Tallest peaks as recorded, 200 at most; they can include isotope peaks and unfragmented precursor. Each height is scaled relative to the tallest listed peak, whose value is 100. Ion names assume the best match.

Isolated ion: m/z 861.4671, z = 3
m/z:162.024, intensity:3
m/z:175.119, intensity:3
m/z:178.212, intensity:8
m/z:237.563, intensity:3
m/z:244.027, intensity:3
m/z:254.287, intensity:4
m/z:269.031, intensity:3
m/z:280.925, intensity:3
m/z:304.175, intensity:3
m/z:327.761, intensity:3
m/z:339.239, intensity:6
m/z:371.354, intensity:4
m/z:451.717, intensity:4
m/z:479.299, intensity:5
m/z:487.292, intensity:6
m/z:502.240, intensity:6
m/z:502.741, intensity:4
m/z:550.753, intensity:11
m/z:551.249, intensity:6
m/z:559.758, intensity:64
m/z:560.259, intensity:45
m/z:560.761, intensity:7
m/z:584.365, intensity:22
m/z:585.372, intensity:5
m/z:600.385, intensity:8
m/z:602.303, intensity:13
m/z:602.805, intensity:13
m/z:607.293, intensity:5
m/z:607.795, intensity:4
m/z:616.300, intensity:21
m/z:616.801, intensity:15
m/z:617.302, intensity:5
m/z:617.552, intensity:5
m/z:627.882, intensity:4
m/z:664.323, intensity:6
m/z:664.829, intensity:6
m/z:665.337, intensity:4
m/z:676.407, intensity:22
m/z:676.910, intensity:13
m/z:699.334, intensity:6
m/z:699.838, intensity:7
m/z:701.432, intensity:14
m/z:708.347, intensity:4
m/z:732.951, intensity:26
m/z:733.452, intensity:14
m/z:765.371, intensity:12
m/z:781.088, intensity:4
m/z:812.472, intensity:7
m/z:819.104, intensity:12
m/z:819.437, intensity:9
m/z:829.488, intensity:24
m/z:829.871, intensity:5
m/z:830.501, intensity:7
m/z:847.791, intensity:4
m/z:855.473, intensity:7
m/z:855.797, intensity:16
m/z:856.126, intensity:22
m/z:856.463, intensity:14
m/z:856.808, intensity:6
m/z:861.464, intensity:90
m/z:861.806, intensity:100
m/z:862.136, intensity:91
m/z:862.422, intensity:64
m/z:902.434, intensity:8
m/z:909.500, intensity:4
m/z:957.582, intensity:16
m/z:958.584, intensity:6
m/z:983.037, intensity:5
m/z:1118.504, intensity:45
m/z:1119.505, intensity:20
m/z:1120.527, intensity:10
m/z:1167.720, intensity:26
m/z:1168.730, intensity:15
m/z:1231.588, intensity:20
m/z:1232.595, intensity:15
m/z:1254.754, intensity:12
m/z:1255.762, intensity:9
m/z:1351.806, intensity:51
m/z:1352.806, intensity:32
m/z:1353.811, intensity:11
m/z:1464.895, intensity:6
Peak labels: 304.175 = b2; 339.239 = internal PLK; 451.717 = b7(2+); 479.299 = y8(2+); 487.292 = y4; 502.240 = b8(2+); 502.741 = b8(2+) M+1; 550.753 = b9-H2O(2+); 551.249 = b9-H2O(2+) M+1; 559.758 = b9(2+); 560.259 = b9(2+) M+1; 560.761 = b9(2+) M+2; 584.365 = y10(2+); 600.385 = y5; 607.293 = b10-H2O(2+); 607.795 = b10-H2O(2+) M+1; 616.300 = b10(2+); 616.801 = b10(2+) M+1; 617.302 = b10(2+) M+2; 627.882 = y11(2+); 664.323 = b5; 664.829 = b11(2+); 676.407 = y12(2+); 676.910 = y12(2+) M+1; 699.334 = b12-H2O(2+); 699.838 = b12-NH3(2+); 701.432 = y6; 708.347 = b12(2+); 732.951 = y13(2+); 733.452 = y13(2+) M+1; 765.371 = b6; 812.472 = y7-NH3; 829.488 = y7; 855.473 = precursor-H2O(3+); 855.797 = precursor-NH3(3+); 856.126 = precursor-NH3(3+) M+1; 856.463 = precursor-NH3(3+) M+2; 861.464 = precursor(3+); 861.806 = precursor(3+) M+1; 862.136 = precursor(3+) M+2; 902.434 = b7; 957.582 = y8; 958.584 = y8 M+1; 1118.504 = b9; 1119.505 = b9 M+1; 1167.720 = y10; 1168.730 = y10 M+1; 1231.588 = b10; 1232.595 = b10 M+1; 1254.754 = y11; 1255.762 = y11 M+1; 1351.806 = y12; 1352.806 = y12 M+1; 1353.811 = y12 M+2; 1464.895 = y13
Interpretation: FRC[+57.0215]TVTHTDLPSPLKQTISRPK - very strong
PTMs: carbamidomethylation on C3 | Calculated mass: 2581.3799 Da | Error: -0.2 ppm | Share of listed intensity explained: 84% | Bonds covered: 14 of 21 | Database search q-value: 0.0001 | Order not fixed by the main ion series: F1-R2, C3-V5, P13-L14, S19-K22

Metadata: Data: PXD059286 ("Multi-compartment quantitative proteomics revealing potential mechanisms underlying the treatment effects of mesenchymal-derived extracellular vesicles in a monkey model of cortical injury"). Origin (species): Macaca mulatta. The sample: material: depleted plasma; health: cortical injury of primary motor cortex; time: 14 days after injury (before second infusion). Digestion enzyme: trypsin. Fragmentation was carried out by HCD, with Orbitrap Fusion Lumos as the instrument.